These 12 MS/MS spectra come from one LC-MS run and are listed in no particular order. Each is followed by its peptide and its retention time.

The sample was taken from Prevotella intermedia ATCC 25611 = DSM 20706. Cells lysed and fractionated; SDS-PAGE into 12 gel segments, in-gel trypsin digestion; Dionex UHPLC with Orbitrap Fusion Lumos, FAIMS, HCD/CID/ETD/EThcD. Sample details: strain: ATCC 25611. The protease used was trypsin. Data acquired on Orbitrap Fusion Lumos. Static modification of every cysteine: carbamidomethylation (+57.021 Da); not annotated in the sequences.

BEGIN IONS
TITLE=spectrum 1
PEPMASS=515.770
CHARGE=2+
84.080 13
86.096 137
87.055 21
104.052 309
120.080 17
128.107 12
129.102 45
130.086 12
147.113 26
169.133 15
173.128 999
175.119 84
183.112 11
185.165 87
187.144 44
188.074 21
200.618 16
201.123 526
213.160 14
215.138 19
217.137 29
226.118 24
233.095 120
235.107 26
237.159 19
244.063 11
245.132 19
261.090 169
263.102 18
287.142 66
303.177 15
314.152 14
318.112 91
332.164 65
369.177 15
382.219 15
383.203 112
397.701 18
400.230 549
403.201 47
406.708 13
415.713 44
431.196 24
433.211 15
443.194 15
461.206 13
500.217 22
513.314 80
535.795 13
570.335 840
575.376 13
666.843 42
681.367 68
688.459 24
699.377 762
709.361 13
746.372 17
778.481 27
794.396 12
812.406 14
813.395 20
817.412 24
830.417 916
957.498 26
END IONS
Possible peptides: {"SLMEGLPQR": "secure, 99%"}
Ion assignments: 86.096 -> immonium L/I | 104.052 -> immonium M | 173.128 -> a2 | 175.119 -> y1 | 183.112 -> b2-H2O | 201.123 -> b2 | 217.137 -> int(LM-CO) | 226.118 -> int(PQ) | 233.095 -> int(ME-CO) | 245.132 -> int(LM) | 261.090 -> int(ME) | 303.177 -> y2 | 314.152 -> b3-H2O | 318.112 -> int(MEG) | 332.164 -> b3 | 382.219 -> y3-H2O | 383.203 -> y3-NH3 | 400.230 -> y3 | 406.708 -> y7-H2O^2+ | 415.713 -> y7^2+ | 431.196 -> int(LMEG) | 433.211 -> a4 | 443.194 -> b4-H2O | 461.206 -> b4 | 500.217 -> b5-H2O | 513.314 -> y4 | 570.335 -> y5 | 681.367 -> y6-H2O | 699.377 -> y6 | 812.406 -> y7-H2O | 813.395 -> y7-NH3 | 830.417 -> y7
Retention time: 33.3 min

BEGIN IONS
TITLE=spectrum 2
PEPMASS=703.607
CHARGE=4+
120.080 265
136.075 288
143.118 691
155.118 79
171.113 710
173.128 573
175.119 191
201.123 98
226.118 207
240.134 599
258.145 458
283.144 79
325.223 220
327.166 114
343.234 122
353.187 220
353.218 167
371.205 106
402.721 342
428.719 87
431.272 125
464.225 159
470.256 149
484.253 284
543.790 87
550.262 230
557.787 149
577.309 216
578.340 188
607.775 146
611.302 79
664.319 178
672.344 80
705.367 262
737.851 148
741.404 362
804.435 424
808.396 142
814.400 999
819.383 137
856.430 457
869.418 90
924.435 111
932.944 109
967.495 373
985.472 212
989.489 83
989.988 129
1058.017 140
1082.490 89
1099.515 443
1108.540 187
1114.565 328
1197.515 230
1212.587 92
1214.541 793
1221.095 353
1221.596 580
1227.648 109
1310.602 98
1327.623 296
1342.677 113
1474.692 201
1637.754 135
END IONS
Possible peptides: {"VASIPQTHIQVYFIDNEDYFQKR": "secure, 99%"}
Ion assignments: 120.080 -> immonium F | 136.075 -> immonium Y | 143.118 -> a2 | 171.113 -> b2 | 173.128 -> int(SI-CO) | 175.119 -> y1 | 201.123 -> int(SI) | 226.118 -> int(PQ) | 240.134 -> b3-H2O | 258.145 -> b3 | 327.166 -> int(PQT) | 353.218 -> b4-H2O | 371.205 -> y5^2+ | 428.719 -> y6^2+ | 431.272 -> y3 | 464.225 -> int(PQTH) | 550.262 -> y8^2+ | 577.309 -> int(PQTHI) | 578.340 -> y4 | 607.775 -> y9^2+ | 664.319 -> y10^2+ | 705.367 -> int(PQTHIQ) | 737.851 -> y11^2+ | 741.404 -> y5 | 814.400 -> y19^3+ | 819.383 -> y12^2+ | 856.430 -> y6 | 924.435 -> y14-NH3^2+ | 932.944 -> y14^2+ | 985.472 -> y7 | 989.489 -> y15^2+ | 989.988 -> y15^2+ isotope | 1058.017 -> y16^2+ | 1082.490 -> y8-NH3 | 1099.515 -> y8 | 1108.540 -> y17^2+ | 1197.515 -> y9-NH3 | 1212.587 -> y19-NH3^2+ | 1214.541 -> y9 | 1221.095 -> y19^2+ | 1221.596 -> y19^2+ isotope | 1310.602 -> y10-NH3 | 1327.623 -> y10 | 1474.692 -> y11 | 1637.754 -> y12
Retention time: 43.9 min

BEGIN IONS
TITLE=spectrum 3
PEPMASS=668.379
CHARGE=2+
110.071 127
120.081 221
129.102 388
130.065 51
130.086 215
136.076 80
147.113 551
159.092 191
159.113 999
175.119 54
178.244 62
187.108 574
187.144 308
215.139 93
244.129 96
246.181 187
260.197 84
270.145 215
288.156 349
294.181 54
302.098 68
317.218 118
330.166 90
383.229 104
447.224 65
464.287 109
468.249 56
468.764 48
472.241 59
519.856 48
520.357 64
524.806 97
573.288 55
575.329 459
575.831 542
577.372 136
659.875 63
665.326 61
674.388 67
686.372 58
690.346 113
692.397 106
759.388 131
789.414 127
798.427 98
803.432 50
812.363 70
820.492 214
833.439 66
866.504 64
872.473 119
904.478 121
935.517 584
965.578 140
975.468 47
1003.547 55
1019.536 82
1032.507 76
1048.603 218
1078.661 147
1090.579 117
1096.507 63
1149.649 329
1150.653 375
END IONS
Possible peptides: {"SVTIDKDIFAVK": "secure, 99%"}
Ion assignments: 120.081 -> immonium F | 129.102 -> y1-H2O | 130.086 -> y1-NH3 | 147.113 -> y1 | 159.113 -> a2 | 187.108 -> b2 | 187.144 -> int(TI-CO) | 215.139 -> int(TI) | 244.129 -> int(DK) | 246.181 -> y2 | 270.145 -> b3-H2O | 288.156 -> b3 | 317.218 -> y3 | 330.166 -> int(TID) | 383.229 -> b4-H2O | 447.224 -> int(DIFA) | 464.287 -> y4 | 472.241 -> int(IDKD) | 524.806 -> y9^2+ | 575.329 -> y10^2+ | 575.831 -> y10^2+ isotope | 577.372 -> y5 | 674.388 -> y6-H2O | 692.397 -> y6 | 759.388 -> b7 | 820.492 -> y7 | 872.473 -> b8 | 935.517 -> y8 | 1019.536 -> b9 | 1048.603 -> y9 | 1090.579 -> b10 | 1149.649 -> y10 | 1150.653 -> y10 isotope
Retention time: 37.8 min

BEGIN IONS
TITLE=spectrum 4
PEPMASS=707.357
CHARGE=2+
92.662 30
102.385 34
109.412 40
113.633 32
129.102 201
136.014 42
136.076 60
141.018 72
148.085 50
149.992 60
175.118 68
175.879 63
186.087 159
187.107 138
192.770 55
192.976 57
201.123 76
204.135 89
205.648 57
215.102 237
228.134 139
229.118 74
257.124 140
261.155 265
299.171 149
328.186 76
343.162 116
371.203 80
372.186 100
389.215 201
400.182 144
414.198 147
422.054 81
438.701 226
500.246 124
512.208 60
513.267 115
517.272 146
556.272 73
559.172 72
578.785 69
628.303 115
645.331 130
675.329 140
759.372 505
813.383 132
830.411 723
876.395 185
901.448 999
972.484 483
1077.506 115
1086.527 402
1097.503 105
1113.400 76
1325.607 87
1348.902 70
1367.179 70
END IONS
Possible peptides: {"VDINAAANQQQGGK": "secure, 99%"}
Ion assignments: 129.102 -> y1-H2O | 186.087 -> int(NA) | 187.107 -> a2 | 201.123 -> int(DI-CO) | 204.135 -> y2 | 215.102 -> b2 | 228.134 -> int(IN) | 229.118 -> int(DI) | 257.124 -> int(QQ) | 261.155 -> y3 | 299.171 -> int(INA) | 328.186 -> b3 | 343.162 -> int(DIN) | 371.203 -> y4-H2O | 372.186 -> y4-NH3 | 389.215 -> y4 | 414.198 -> int(DINA) | 500.246 -> y5-NH3 | 513.267 -> b5 | 517.272 -> y5 | 628.303 -> y6-NH3 | 645.331 -> y6 | 759.372 -> y7 | 813.383 -> y8-NH3 | 830.411 -> y8 | 901.448 -> y9 | 972.484 -> y10 | 1086.527 -> y11
Retention time: 23.9 min

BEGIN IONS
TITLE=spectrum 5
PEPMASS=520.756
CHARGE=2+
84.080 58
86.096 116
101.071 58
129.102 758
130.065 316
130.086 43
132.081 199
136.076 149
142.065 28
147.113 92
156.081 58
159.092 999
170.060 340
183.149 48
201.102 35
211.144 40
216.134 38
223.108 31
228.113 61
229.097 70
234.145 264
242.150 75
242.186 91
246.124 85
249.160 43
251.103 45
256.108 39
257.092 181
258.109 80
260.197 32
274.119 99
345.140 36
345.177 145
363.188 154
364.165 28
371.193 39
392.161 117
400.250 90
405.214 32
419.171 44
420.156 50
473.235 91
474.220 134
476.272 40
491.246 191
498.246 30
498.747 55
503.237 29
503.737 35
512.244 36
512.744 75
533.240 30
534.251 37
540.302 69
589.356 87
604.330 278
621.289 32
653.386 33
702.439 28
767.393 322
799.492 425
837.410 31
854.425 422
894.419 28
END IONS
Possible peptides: {"WSYLQESK": "secure, 99%"}
Ion assignments: 84.080 -> immonium K-NH3 | 86.096 -> immonium L/I | 101.071 -> immonium Q | 129.102 -> y1-H2O | 130.086 -> y1-NH3 | 136.076 -> immonium Y | 147.113 -> y1 | 159.092 -> immonium W | 216.134 -> y2-H2O | 223.108 -> int(SY-CO) | 234.145 -> y2 | 242.150 -> int(LQ) | 246.124 -> y4^2+ | 251.103 -> int(SY) | 256.108 -> b2-H2O | 258.109 -> int(QE) | 274.119 -> b2 | 345.140 -> int(QES) | 345.177 -> y3-H2O | 363.188 -> y3 | 371.193 -> int(LQE) | 405.214 -> int(YLQ) | 419.171 -> b3-H2O | 473.235 -> y4-H2O | 474.220 -> y4-NH3 | 491.246 -> y4 | 512.244 -> precursor-NH3^2+ | 604.330 -> y5 | 767.393 -> y6 | 854.425 -> y7
Likely interfering peptide: LKPILSEIK [z=2] - 242.186 -> b2 | 260.197 -> y2 | 476.272 -> y4 | 589.356 -> y5 | 702.439 -> y6 | 799.492 -> y7
Retention time: 31.0 min

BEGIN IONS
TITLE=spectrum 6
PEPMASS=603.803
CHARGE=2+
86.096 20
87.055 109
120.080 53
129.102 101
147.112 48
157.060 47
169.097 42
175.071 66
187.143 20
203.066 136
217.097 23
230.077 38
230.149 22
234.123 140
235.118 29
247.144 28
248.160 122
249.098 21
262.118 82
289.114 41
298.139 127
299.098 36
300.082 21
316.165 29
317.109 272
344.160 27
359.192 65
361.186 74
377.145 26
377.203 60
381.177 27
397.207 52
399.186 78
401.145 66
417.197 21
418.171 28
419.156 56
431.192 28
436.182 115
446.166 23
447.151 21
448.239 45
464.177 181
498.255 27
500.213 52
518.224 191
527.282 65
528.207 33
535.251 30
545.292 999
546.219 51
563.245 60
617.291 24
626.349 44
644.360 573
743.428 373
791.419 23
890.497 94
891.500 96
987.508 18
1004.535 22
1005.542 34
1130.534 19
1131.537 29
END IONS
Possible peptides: {"SDNFVVPAETK": "secure, 99%"}
Ion assignments: 87.055 -> immonium N | 120.080 -> immonium F | 129.102 -> y1-H2O | 147.112 -> y1 | 169.097 -> int(PA) | 175.071 -> a2 | 203.066 -> b2 | 230.077 -> int(DN) | 230.149 -> y2-H2O | 234.123 -> int(NF-CO) | 247.144 -> int(FV) | 248.160 -> y2 | 262.118 -> int(NF) | 289.114 -> a3 | 298.139 -> int(PAE) | 299.098 -> b3-H2O | 300.082 -> b3-NH3 | 317.109 -> b3 | 359.192 -> y3-H2O | 361.186 -> int(NFV) | 377.145 -> int(DNF) | 377.203 -> y3 | 397.207 -> int(VPAE) | 399.186 -> int(PAET) | 436.182 -> a4 | 446.166 -> b4-H2O | 447.151 -> b4-NH3 | 448.239 -> y4 | 464.177 -> b4 | 527.282 -> y5-H2O | 535.251 -> a5 | 545.292 -> y5 | 546.219 -> b5-NH3 | 563.245 -> b5 | 626.349 -> y6-H2O | 644.360 -> y6 | 743.428 -> y7 | 890.497 -> y8 | 891.500 -> y8 isotope | 987.508 -> y9-NH3 | 1004.535 -> y9
Retention time: 32.1 min

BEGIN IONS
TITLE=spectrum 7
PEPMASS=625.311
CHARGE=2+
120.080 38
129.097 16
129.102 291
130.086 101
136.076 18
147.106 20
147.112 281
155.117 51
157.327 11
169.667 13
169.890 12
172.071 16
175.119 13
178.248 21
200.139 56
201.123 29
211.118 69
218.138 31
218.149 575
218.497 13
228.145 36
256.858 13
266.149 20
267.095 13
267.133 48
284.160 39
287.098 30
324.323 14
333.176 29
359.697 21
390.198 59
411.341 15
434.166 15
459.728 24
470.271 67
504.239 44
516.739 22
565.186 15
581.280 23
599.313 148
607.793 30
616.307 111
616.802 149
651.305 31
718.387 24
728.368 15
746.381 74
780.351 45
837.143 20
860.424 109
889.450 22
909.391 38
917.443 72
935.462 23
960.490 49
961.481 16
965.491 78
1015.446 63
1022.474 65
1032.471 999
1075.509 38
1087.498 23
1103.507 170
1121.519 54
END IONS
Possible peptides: {"ARLEEFNGDAK": "secure, 99%"}
Ion assignments: 120.080 -> immonium F | 129.102 -> y1-H2O | 130.086 -> y1-NH3 | 147.112 -> y1 | 172.071 -> int(NG) | 200.139 -> y2-H2O | 201.123 -> y2-NH3 | 211.118 -> b2-NH3 | 218.149 -> y2 | 228.145 -> b2 | 287.098 -> int(NGD) | 333.176 -> y3 | 390.198 -> y4 | 434.166 -> int(FNGD) | 470.271 -> b4 | 504.239 -> y5 | 516.739 -> b9^2+ | 581.280 -> y10-NH3^2+ | 599.313 -> b5 | 616.307 -> precursor-H2O^2+ | 616.802 -> precursor-NH3^2+ | 651.305 -> y6 | 718.387 -> a6 | 728.368 -> b6-H2O | 746.381 -> b6 | 780.351 -> y7 | 860.424 -> b7 | 889.450 -> a8 | 909.391 -> y8 | 917.443 -> b8 | 1015.446 -> b9-NH3 | 1022.474 -> y9 | 1032.471 -> b9 | 1075.509 -> a10 | 1103.507 -> b10
Retention time: 23.7 min

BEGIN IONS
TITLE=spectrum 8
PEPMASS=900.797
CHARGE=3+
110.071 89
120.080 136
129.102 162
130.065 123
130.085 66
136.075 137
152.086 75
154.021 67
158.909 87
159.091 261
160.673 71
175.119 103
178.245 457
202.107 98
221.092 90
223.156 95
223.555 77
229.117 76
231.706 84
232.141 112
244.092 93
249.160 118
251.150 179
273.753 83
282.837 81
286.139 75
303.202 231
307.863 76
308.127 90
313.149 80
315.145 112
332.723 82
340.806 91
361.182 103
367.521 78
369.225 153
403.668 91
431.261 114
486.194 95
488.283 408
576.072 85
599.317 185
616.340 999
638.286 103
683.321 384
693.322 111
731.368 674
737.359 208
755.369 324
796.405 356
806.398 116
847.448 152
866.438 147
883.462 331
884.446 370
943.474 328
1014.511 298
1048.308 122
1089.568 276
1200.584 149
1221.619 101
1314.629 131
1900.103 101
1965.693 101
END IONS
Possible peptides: {"KQWQIYIEPSINWAFLGQHEGR": "secure, 99%"}
Ion assignments: 110.071 -> immonium H | 120.080 -> b2-H2O^2+ | 136.075 -> immonium Y | 159.091 -> immonium W | 175.119 -> y1 | 232.141 -> y2 | 361.182 -> y3 | 683.321 -> y6 | 796.405 -> y7 | 806.398 -> y14^2+ | 847.448 -> b6 | 943.474 -> y8 | 1014.511 -> y9 | 1089.568 -> b8 | 1200.584 -> y10 | 1314.629 -> y11
Retention time: 53.1 min

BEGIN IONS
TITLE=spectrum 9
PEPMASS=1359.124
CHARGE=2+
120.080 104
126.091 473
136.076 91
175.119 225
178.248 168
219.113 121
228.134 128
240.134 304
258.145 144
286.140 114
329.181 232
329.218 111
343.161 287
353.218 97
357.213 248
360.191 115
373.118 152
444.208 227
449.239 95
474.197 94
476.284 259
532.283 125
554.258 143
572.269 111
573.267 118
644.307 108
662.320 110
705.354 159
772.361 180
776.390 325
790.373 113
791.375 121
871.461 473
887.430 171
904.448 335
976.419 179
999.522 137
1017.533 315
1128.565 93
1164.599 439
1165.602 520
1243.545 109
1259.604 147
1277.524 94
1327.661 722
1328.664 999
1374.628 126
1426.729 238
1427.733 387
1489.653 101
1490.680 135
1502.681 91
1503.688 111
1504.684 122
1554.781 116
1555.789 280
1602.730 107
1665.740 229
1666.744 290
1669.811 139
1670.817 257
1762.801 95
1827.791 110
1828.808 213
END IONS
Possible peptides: {"GTVVLPCDLCLDDMEQPIETQQR": "probable, 90%"}
Ion assignments: 175.119 -> y1 | 240.134 -> b3-H2O | 258.145 -> b3 | 329.218 -> a4 | 357.213 -> b4 | 532.283 -> y4 | 871.461 -> y7 | 999.522 -> y8 | 1128.565 -> y9 | 1259.604 -> y10 | 1374.628 -> y11 | 1489.653 -> y12 | 1602.730 -> y13
Retention time: 50.8 min

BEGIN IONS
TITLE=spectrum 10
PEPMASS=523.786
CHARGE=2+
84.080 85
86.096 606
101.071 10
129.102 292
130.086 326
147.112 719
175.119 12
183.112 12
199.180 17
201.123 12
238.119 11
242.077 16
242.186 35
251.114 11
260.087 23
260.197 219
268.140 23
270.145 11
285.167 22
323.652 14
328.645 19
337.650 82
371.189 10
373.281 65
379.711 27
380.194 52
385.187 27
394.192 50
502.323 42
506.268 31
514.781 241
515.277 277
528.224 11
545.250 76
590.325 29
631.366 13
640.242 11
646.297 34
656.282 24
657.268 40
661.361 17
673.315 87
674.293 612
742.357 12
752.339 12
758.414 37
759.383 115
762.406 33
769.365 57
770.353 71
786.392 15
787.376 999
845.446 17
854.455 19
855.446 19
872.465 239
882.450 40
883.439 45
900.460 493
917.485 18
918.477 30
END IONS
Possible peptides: {"QRMEELIK": "secure, 99%"}
Ion assignments: 84.080 -> immonium K-NH3 | 86.096 -> immonium L/I | 101.071 -> a1 | 129.102 -> y1-H2O | 130.086 -> y1-NH3 | 147.112 -> y1 | 242.186 -> y2-H2O | 260.197 -> y2 | 268.140 -> b2-NH3 | 285.167 -> b2 | 328.645 -> b5-H2O^2+ | 337.650 -> b5^2+ | 373.281 -> y3 | 385.187 -> b6-H2O^2+ | 394.192 -> b6^2+ | 502.323 -> y4 | 514.781 -> precursor-H2O^2+ | 515.277 -> precursor-NH3^2+ | 528.224 -> b4-NH3 | 545.250 -> b4 | 631.366 -> y5 | 646.297 -> a5 | 656.282 -> b5-H2O | 657.268 -> b5-NH3 | 674.293 -> b5 | 759.383 -> a6 | 762.406 -> y6 | 769.365 -> b6-H2O | 770.353 -> b6-NH3 | 787.376 -> b6 | 872.465 -> a7 | 882.450 -> b7-H2O | 883.439 -> b7-NH3 | 900.460 -> b7
Likely interfering peptide: LSSPATLNSR [z=2] - 175.119 -> y1 | 201.123 -> b2 | 590.325 -> y5 | 661.361 -> y6 | 758.414 -> y7 | 845.446 -> y8
Retention time: 25.7 min

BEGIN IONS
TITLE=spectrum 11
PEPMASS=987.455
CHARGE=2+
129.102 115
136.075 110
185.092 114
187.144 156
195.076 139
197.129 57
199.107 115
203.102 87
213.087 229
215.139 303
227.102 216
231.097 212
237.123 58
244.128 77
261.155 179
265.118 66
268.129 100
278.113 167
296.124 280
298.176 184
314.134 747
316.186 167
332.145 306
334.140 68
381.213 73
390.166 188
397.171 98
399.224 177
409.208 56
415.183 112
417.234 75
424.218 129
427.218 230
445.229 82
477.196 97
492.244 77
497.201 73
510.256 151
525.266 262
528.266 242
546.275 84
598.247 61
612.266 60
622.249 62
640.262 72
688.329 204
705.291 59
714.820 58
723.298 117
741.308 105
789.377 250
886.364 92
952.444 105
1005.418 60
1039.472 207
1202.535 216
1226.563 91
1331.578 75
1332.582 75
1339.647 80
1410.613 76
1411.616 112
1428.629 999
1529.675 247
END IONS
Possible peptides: {"ETTLTPEYSYTYTYNK": "secure, 99%"}
Ion assignments: 129.102 -> y1-H2O | 136.075 -> immonium Y | 187.144 -> int(TL-CO) | 197.129 -> int(TL-H2O) | 199.107 -> int(TP) | 203.102 -> a2 | 213.087 -> b2-H2O | 215.139 -> int(TL) | 227.102 -> int(PE) | 231.097 -> b2 | 237.123 -> int(YT-CO) | 244.128 -> y2-NH3 | 261.155 -> y2 | 265.118 -> int(YT) | 278.113 -> int(YN) | 298.176 -> int(TTL-H2O) | 314.134 -> b3-H2O | 316.186 -> int(TTL) | 332.145 -> b3 | 390.166 -> int(PEY) | 417.234 -> a4 | 424.218 -> y3 | 427.218 -> b4-H2O | 445.229 -> b4 | 477.196 -> int(PEYS) | 525.266 -> y4 | 528.266 -> b5-H2O | 546.275 -> b5 | 640.262 -> int(PEYSY) | 688.329 -> y5 | 714.820 -> y11^2+ | 741.308 -> int(PEYSYT) | 789.377 -> y6 | 952.444 -> y7 | 1039.472 -> y8 | 1202.535 -> y9 | 1331.578 -> y10 | 1332.582 -> y10 isotope | 1410.613 -> y11-H2O | 1411.616 -> y11-H2O isotope | 1428.629 -> y11 | 1529.675 -> y12
Retention time: 38.8 min

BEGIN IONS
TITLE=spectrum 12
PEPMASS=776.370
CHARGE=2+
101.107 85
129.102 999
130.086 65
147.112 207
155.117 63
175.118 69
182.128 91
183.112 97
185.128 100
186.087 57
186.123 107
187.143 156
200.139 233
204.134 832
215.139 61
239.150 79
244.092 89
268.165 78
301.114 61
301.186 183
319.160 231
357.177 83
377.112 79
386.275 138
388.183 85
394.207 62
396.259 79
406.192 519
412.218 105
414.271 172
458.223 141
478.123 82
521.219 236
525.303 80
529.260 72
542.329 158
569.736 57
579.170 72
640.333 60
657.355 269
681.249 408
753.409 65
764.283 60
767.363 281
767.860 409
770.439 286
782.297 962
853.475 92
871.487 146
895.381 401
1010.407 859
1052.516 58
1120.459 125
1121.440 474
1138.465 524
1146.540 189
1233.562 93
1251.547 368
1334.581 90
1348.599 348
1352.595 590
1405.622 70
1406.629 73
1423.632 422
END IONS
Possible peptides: {"KATLQDITCDSDGK": "secure, 99%"}
Ion assignments: 101.107 -> a1 | 129.102 -> y1-H2O | 130.086 -> y1-NH3 | 147.112 -> y1 | 182.128 -> b2-H2O | 183.112 -> b2-NH3 | 186.123 -> y2-H2O | 187.143 -> int(TL-CO) | 200.139 -> b2 | 204.134 -> y2 | 215.139 -> int(TL) | 244.092 -> int(QD) | 301.186 -> b3 | 319.160 -> y3 | 357.177 -> int(LQD) | 377.112 -> int(TCD) | 386.275 -> a4 | 388.183 -> y4-H2O | 396.259 -> b4-H2O | 406.192 -> y4 | 414.271 -> b4 | 458.223 -> int(TLQD) | 478.123 -> int(CDSD) | 521.219 -> y5 | 525.303 -> b5-NH3 | 542.329 -> b5 | 569.736 -> y10^2+ | 640.333 -> b6-NH3 | 657.355 -> b6 | 681.249 -> y6 | 753.409 -> b7-NH3 | 764.283 -> y7-H2O | 767.363 -> precursor-H2O^2+ | 767.860 -> precursor-NH3^2+ | 770.439 -> b7 | 782.297 -> y7 | 853.475 -> b8-H2O | 871.487 -> b8 | 895.381 -> y8 | 1010.407 -> y9 | 1120.459 -> y10-H2O | 1121.440 -> y10-NH3 | 1138.465 -> y10 | 1146.540 -> b10 | 1251.547 -> y11 | 1334.581 -> y12-H2O | 1348.599 -> b12 | 1352.595 -> y12 | 1405.622 -> b13 | 1406.629 -> b13 isotope | 1423.632 -> y13
Retention time: 25.8 min